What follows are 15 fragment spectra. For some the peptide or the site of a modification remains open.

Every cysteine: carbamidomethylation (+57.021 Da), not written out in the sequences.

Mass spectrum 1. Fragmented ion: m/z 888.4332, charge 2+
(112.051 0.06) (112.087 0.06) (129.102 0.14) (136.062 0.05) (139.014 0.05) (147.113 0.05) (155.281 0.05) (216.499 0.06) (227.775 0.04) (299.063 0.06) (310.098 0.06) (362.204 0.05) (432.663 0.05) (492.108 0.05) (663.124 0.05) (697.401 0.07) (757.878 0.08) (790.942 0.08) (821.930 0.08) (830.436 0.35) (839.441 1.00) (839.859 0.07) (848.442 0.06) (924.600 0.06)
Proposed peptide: unassigned

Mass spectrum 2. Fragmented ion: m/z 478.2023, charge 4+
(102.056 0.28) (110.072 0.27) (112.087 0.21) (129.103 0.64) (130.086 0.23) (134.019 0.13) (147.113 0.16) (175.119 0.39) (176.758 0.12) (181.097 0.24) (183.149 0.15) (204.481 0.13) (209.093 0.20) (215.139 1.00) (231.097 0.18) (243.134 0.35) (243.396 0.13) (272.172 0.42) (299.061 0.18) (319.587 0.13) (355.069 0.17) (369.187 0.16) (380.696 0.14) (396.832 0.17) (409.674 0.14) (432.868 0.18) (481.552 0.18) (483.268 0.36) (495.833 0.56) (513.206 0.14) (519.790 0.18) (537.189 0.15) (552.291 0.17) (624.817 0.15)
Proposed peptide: unknown

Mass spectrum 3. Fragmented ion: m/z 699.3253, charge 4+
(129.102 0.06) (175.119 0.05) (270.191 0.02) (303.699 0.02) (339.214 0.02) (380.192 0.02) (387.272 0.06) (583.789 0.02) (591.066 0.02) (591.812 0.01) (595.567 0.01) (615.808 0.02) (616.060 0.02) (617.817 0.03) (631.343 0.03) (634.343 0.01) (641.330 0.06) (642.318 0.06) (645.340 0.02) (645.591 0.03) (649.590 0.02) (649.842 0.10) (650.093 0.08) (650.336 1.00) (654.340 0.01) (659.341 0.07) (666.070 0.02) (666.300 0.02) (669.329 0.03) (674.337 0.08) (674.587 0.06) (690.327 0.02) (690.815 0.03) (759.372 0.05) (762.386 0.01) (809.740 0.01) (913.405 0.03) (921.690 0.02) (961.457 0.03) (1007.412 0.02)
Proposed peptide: unassigned

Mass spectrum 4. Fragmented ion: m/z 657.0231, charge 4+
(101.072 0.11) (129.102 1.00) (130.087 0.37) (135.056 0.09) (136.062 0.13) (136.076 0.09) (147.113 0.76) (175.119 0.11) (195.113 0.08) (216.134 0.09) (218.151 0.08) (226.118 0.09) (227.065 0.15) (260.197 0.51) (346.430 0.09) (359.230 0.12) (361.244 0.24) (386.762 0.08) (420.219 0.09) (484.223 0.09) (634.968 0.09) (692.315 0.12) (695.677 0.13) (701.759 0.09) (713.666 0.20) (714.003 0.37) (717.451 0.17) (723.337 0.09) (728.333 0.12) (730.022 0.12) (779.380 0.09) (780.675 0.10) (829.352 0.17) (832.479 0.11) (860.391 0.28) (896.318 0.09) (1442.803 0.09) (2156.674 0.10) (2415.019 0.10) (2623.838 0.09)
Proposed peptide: no reliable match

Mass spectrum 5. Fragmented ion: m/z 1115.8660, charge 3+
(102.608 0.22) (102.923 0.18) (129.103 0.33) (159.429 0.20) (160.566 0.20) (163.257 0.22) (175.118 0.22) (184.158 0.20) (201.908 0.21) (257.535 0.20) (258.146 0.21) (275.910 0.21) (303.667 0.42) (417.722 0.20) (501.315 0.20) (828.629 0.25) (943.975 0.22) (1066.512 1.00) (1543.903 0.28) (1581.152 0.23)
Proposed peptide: no reliable match

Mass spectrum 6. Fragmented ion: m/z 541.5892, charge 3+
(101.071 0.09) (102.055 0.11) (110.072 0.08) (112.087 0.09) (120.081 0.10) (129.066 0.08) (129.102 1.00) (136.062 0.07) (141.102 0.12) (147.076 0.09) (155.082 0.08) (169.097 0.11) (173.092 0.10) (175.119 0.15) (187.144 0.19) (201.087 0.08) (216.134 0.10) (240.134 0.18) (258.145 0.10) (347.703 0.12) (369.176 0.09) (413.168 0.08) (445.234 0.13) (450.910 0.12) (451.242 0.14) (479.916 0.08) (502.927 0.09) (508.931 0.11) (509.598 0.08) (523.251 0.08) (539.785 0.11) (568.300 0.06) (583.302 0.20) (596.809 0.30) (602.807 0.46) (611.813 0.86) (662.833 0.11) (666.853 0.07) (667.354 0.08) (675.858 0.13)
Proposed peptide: no peptide assigned

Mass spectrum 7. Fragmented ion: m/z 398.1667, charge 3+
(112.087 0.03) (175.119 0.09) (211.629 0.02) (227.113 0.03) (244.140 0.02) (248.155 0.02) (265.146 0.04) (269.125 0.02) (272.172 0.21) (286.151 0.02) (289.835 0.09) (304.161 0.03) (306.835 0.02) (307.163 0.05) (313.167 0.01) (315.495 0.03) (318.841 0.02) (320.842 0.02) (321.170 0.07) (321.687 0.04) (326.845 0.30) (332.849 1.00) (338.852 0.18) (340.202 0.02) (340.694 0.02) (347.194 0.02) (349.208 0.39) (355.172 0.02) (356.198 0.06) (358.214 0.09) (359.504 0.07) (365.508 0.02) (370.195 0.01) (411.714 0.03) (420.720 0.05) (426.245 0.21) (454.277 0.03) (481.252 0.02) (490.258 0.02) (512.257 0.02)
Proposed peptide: not identified

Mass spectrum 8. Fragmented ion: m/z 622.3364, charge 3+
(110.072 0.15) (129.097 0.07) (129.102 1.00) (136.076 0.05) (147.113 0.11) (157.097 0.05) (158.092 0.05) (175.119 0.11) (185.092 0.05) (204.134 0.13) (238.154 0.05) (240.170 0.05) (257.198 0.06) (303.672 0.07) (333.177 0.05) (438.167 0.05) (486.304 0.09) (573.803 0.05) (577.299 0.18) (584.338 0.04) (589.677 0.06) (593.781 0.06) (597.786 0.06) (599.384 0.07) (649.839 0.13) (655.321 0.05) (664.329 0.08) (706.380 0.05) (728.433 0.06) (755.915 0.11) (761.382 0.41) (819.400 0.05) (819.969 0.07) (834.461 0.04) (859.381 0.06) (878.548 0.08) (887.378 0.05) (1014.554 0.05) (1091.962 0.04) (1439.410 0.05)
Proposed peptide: KKVLS[Phospho]PTAAKPSPFEGK
Assignment confidence: low
Lower-ranked matches: KKVLSPT[Phospho]AAKPSPFEGK (low)
Peak assignments for the first candidate:
129.102  b(2)^2
761.382  y(7)
577.299  y(5)
649.839  y(13)-98^2
204.134  y(2)
147.113  y(1)
755.915  y(15)-98^2
664.329  y(6)
878.548  b(9)-98
819.969  y(16)-98^2
589.677  precursor-98^3
257.198  b(2)
185.092  internal PS
333.177  y(3)
706.380  y(14)-98^2
157.097  internal PS-28
240.170  b(2)-17

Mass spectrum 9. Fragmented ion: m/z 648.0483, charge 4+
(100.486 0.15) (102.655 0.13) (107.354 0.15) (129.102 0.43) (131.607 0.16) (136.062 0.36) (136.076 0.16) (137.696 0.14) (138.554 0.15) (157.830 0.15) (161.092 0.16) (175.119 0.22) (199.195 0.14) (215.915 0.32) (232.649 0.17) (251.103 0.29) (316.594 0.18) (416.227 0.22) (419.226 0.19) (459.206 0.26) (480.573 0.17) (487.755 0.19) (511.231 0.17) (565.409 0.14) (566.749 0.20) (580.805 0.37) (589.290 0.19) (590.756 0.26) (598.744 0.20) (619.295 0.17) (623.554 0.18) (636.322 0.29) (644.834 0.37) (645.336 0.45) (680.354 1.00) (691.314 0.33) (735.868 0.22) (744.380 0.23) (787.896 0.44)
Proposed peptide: unidentified

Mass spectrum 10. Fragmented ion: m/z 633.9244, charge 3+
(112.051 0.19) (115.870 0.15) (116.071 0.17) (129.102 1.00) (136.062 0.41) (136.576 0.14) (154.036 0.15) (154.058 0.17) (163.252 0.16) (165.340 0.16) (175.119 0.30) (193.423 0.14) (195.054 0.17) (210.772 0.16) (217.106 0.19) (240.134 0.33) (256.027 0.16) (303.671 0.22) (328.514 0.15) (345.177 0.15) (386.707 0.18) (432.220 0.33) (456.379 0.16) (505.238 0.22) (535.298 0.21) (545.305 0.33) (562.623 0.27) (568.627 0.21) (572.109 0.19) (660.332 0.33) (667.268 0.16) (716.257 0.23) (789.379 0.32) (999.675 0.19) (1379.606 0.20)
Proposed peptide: unidentified

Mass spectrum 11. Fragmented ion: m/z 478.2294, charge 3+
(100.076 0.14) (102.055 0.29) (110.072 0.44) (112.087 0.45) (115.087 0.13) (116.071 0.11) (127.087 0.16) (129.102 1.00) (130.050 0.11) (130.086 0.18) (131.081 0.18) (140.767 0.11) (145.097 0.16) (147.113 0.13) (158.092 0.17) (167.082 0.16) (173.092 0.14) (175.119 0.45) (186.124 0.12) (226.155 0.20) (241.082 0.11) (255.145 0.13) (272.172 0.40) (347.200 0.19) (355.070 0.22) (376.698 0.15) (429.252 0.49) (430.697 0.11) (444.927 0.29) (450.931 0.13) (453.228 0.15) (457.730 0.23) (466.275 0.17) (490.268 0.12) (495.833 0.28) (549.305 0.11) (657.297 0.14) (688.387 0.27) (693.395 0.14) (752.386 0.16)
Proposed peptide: no confident match

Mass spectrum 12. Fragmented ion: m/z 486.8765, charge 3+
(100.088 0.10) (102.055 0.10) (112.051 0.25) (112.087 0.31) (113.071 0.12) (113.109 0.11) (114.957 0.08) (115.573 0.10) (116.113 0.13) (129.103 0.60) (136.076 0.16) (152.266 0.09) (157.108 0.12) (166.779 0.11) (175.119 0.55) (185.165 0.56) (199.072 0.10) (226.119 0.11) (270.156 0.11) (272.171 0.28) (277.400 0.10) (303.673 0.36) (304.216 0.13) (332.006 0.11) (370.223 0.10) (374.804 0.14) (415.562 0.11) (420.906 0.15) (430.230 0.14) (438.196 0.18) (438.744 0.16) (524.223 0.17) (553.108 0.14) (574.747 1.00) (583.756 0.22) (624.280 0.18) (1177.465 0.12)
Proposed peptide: no peptide assigned

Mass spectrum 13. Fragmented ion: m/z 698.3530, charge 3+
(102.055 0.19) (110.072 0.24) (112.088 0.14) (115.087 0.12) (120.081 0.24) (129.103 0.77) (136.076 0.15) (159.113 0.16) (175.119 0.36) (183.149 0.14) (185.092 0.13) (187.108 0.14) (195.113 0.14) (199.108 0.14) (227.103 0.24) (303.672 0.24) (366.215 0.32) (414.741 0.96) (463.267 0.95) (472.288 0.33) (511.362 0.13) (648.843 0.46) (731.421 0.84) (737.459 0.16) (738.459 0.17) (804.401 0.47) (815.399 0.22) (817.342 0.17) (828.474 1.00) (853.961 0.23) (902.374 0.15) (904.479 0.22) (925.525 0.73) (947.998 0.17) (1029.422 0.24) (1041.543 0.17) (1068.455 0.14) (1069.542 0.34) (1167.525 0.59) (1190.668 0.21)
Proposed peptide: no reliable match

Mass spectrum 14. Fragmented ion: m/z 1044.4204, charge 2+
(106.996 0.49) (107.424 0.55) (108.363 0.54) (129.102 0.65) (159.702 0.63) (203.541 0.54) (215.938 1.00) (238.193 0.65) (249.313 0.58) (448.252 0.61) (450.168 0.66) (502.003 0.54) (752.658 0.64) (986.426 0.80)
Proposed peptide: none found

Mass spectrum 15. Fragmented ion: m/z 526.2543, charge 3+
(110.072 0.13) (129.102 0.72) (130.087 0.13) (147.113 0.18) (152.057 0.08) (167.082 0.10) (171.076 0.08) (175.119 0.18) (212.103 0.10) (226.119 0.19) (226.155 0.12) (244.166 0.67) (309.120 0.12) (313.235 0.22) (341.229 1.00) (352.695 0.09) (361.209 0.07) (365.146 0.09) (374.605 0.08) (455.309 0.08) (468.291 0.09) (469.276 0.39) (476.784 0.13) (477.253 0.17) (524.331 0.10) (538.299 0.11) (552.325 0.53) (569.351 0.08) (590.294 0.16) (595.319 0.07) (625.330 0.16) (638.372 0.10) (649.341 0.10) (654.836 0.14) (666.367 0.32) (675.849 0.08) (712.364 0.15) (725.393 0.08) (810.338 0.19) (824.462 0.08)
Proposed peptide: RALPNNTSSS[Phospho]PQPK
Assignment confidence: fairly high
Lower-ranked matches: RALPNNTSS[Phospho]SPQPK (very low)
Elemental formula: C62H106N21O25P
Peak assignments for the first candidate:
341.229  b(3)
129.102  y(1)-18
244.166  y(2)
552.325  b(5)
469.276  y(4)
666.367  b(6)
313.235  a(3)
810.338  y(7)
226.119  internal PQ
147.113  y(1)
625.330  y(6)-98
712.364  y(7)-98
130.087  y(1)-17
226.155  y(2)-18
538.299  y(5)-98
649.341  b(6)-17
212.103  internal PN
524.331  a(5)
638.372  a(6)

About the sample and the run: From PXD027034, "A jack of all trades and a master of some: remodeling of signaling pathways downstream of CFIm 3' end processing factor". Sample species: Homo sapiens. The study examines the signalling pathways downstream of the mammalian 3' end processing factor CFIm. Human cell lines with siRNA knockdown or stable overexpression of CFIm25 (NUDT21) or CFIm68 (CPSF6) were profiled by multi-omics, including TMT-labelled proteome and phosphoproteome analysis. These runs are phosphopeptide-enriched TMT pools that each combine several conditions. Measured on Q Exactive HF.